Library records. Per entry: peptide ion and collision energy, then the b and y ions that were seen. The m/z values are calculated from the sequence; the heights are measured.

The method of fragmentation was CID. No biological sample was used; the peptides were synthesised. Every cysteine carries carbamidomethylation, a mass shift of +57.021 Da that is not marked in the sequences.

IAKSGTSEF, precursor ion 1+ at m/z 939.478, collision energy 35
313.223 = 4 b3
382.161 = 5 y3
400.255 = 11 b4
457.277 = 5 b5
483.209 = 1 y4
540.230 = 9 y5
558.325 = 25 b6
627.262 = 33 y6
645.357 = 18 b7
755.357 = 100 y7
774.399 = 98 b8
826.394 = 9 y8

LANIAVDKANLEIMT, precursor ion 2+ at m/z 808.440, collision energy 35
251.106 = 3 y2
299.171 = 2 b3
364.190 = 3 y3
412.255 = 2 b4
413.245 = 1 b8++
460.250 = 1 y8++
483.293 = 4 b5
493.233 = 4 y4
517.763 = 1 y9++
562.327 = 3 b11++
567.297 = 1 y10++
582.361 = 7 b6
606.317 = 3 y5
626.848 = 42 b12++
659.358 = 1 y12++
683.390 = 41 b13++
697.388 = 4 b7
716.379 = 3 y13++
720.360 = 3 y6
748.911 = 100 b14++
751.898 = 4 y14++
791.397 = 10 y7
825.483 = 3 b8
896.520 = 4 b9
919.492 = 4 y8
1010.563 = 7 b10
1034.519 = 6 y9
1123.647 = 17 b11
1133.587 = 5 y10
1204.624 = 5 y11
1252.690 = 22 b12
1317.708 = 1 y12
1365.774 = 22 b13
1431.751 = 1 y13

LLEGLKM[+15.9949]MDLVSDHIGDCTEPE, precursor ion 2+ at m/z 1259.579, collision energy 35
374.156 = 1 y3
413.239 = 2 b4
475.203 = 1 y4
526.324 = 3 b5
630.246 = 1 y11++
630.341 = 1 b11++
635.234 = 6 y5
654.419 = 6 b6
679.780 = 1 y12++
731.370 = 1 b13++
736.322 = 1 y13++
750.261 = 2 y6
793.836 = 1 y14++
801.454 = 3 b7
807.283 = 4 y7
856.442 = 5 b15++
859.356 = 1 y15++
920.367 = 8 y8
932.494 = 5 b8
932.874 = 5 y16++
942.466 = 11 b17++
996.921 = 5 y17++
1022.481 = 8 b18++
1047.521 = 29 b9
1053.463 = 4 y18++
1057.426 = 30 y9
1073.005 = 7 b19++
1081.974 = 14 y19++
1137.526 = 100 b20++
1146.495 = 8 y20++
1160.605 = 8 b10
1172.452 = 11 y10
1186.053 = 6 b21++
1203.037 = 4 y21++
1346.706 = 6 b12
1358.553 = 13 y12
1461.733 = 14 b13
1471.637 = 25 y13
1586.664 = 10 y14
1598.792 = 9 b14
1711.876 = 20 b15
1717.704 = 4 y15
1768.897 = 5 b16
1864.740 = 8 y16
1883.924 = 16 b17

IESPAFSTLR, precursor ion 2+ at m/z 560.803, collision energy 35
175.119 = 3 y1
243.134 = 40 b2
288.203 = 2 y2
312.179 = 4 y5++
330.166 = 25 b3
389.251 = 4 y3
396.224 = 12 y7++
427.219 = 1 b4
439.740 = 74 y8++
476.283 = 20 y4
498.256 = 3 b5
504.261 = 21 y9++
623.351 = 12 y5
645.324 = 9 b6
694.388 = 5 y6
732.356 = 3 b7
791.441 = 58 y7
833.404 = 1 b8
878.473 = 100 y8
946.488 = 6 b9
1007.516 = 16 y9

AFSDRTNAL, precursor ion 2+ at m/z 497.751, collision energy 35
203.139 = 8 y2
219.113 = 23 b2
289.140 = 1 b5++
306.145 = 5 b3
317.182 = 2 y3
345.182 = 1 y6++
388.698 = 8 y7++
396.685 = 4 b7++
418.230 = 23 y4
421.172 = 3 b4
432.204 = 51 b8++
462.233 = 9 y8++
574.331 = 4 y5
577.273 = 7 b5
678.321 = 7 b6
689.358 = 9 y6
776.390 = 100 y7
792.363 = 19 b7
863.401 = 27 b8
923.458 = 1 y8

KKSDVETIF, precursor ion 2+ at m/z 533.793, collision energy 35
166.086 = 9 y1
230.132 = 1 b4++
257.197 = 2 b2
279.170 = 8 y2
344.187 = 2 b6++
344.229 = 2 b3
380.218 = 2 y3
394.711 = 7 b7++
451.253 = 100 b8++
459.256 = 7 b4
509.261 = 3 y4
558.325 = 13 b5
608.329 = 1 y5
687.367 = 20 b6
723.356 = 1 y6
788.415 = 20 b7
810.388 = 1 y7
901.499 = 28 b8
938.483 = 2 y8

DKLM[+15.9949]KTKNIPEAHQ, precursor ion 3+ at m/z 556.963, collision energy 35
244.129 = 5 b2
284.135 = 4 y2
291.138 = 6 y5++
347.680 = 1 y6++
355.172 = 18 y3
357.213 = 5 b3
367.199 = 1 b6++
404.701 = 1 y7++
431.247 = 13 b7++
468.749 = 3 y8++
484.215 = 3 y4
488.268 = 10 b8++
504.249 = 8 b4
544.810 = 55 b9++
581.268 = 100 y5
583.320 = 9 y10++
593.337 = 2 b10++
632.344 = 4 b5
656.838 = 14 y11++
657.858 = 20 b11++
693.376 = 10 b12++
694.352 = 10 y6
713.380 = 48 y12++
733.391 = 3 b6
761.906 = 38 b13++
777.427 = 1 y13++
808.395 = 10 y7
861.486 = 3 b7
936.490 = 1 y8
975.529 = 1 b8
1037.537 = 1 y9
1088.613 = 3 b9
1165.632 = 1 y10
1185.666 = 1 b10
1314.709 = 1 b11
1385.746 = 1 b12
1425.752 = 1 y12

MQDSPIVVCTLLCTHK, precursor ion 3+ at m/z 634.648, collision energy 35
260.106 = 4 b2
273.129 = 1 y4++
284.172 = 1 y2
329.671 = 1 y5++
375.133 = 2 b3
385.219 = 1 y3
386.213 = 1 y6++
436.737 = 1 y7++
462.165 = 2 b4
516.752 = 2 y8++
545.250 = 2 y4
559.218 = 1 b5
566.286 = 1 y9++
615.820 = 3 y10++
658.334 = 3 y5
672.302 = 4 b6
672.362 = 4 y11++
720.889 = 100 y12++
764.405 = 16 y13++
771.371 = 3 b7
771.418 = 3 y6
821.918 = 83 y14++
870.439 = 1 b8
872.466 = 2 y7
878.415 = 13 b15++
885.948 = 19 y15++
1030.470 = 1 b9
1032.496 = 2 y8
1131.517 = 1 b10
1131.565 = 1 y9
1230.633 = 1 y10
1244.601 = 1 b11
1343.717 = 1 y11
1440.770 = 1 y12
1618.764 = 1 b14

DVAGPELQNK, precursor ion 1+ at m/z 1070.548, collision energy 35
343.161 = 1 b4
389.214 = 8 y3
440.214 = 3 b5
502.298 = 35 y4
569.257 = 4 b6
631.341 = 2 y5
682.341 = 22 b7
728.394 = 41 y6
785.415 = 100 y7
810.399 = 16 b8
856.452 = 86 y8
924.442 = 9 b9
955.521 = 85 y9

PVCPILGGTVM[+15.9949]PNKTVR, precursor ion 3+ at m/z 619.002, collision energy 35
175.119 = 1 y1
188.121 = 1 y3++
197.128 = 3 b2
274.187 = 1 y2
309.190 = 1 y5++
357.159 = 15 b3
375.235 = 1 y3
431.234 = 1 y7++
454.212 = 1 b4
503.330 = 2 y4
531.292 = 1 y9++
559.803 = 3 y10++
567.296 = 2 b5
588.314 = 9 y11++
644.856 = 6 y12++
680.380 = 4 b6
701.398 = 4 y13++
714.426 = 6 y6
737.401 = 1 b7
740.886 = 4 b14++
749.924 = 85 y14++
794.423 = 1 b8
829.939 = 100 y15++
840.944 = 1 b16++
861.461 = 3 y7
879.474 = 6 y16++
895.471 = 1 b9
960.530 = 1 y8
994.539 = 1 b10
1118.599 = 1 y10
1141.574 = 1 b11
1175.620 = 1 y11
1288.704 = 1 y12

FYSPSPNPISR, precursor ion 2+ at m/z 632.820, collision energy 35
262.151 = 5 y2
311.139 = 36 b2
342.195 = 8 y6++
375.235 = 4 y3
398.171 = 44 b3
434.238 = 35 y8++
472.288 = 29 y4
477.754 = 100 y9++
495.224 = 4 b4
559.285 = 18 y10++
582.256 = 10 b5
586.331 = 5 y5
679.309 = 2 b6
683.383 = 16 y6
770.416 = 4 y7
793.352 = 10 b7
867.468 = 90 y8
890.404 = 5 b8
954.500 = 54 y9
1003.488 = 4 b9
1090.520 = 15 b10
1117.564 = 10 y10